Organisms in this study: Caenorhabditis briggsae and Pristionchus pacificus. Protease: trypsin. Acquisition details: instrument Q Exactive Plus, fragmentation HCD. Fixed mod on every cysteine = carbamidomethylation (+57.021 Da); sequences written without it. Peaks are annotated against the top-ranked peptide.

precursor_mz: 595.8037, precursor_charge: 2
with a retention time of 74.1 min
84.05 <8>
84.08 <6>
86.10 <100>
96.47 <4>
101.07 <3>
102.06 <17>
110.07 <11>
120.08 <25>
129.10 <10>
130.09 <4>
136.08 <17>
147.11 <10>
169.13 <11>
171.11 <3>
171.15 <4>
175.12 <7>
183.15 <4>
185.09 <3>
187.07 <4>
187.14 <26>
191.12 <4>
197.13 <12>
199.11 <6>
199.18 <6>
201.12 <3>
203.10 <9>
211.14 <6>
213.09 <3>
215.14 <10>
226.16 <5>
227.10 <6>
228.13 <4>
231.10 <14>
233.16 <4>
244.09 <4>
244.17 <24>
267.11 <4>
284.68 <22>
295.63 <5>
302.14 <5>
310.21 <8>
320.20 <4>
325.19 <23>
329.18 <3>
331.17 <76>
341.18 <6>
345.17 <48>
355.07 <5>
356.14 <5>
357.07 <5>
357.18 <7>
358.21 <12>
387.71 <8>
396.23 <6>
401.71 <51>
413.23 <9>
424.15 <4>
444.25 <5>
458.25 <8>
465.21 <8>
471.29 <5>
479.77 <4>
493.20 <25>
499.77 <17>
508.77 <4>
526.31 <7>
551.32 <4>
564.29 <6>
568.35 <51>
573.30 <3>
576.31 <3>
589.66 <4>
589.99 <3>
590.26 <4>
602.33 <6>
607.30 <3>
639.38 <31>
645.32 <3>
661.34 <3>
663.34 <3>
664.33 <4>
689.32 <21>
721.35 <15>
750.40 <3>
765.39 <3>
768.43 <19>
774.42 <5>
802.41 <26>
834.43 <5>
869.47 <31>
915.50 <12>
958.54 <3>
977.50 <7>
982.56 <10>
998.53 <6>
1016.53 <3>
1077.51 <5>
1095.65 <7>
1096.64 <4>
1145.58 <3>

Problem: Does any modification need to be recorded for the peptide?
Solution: Nope.

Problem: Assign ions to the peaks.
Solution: {"175.12": "y1", "607.30": "y5", "664.33": "y6", "721.35": "y7", "834.43": "y8", "1077.51": "y11", "171.11": "b2", "228.13": "b3", "357.18": "b4", "329.18": "a4", "84.05": "E-18 immonium", "86.10": "L/I immonium", "102.06": "E immonium", "120.08": "F immonium"}

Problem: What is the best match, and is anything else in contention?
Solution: {"IGGELGGPMGFR": 0.99}

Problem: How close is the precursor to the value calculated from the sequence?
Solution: The computed m/z is 595.8030; the error is therefore +1.2 ppm.

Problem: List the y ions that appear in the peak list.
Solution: y1, y5, y6, y7, y8 and y11.

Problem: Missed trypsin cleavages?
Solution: Missed cleavages: none.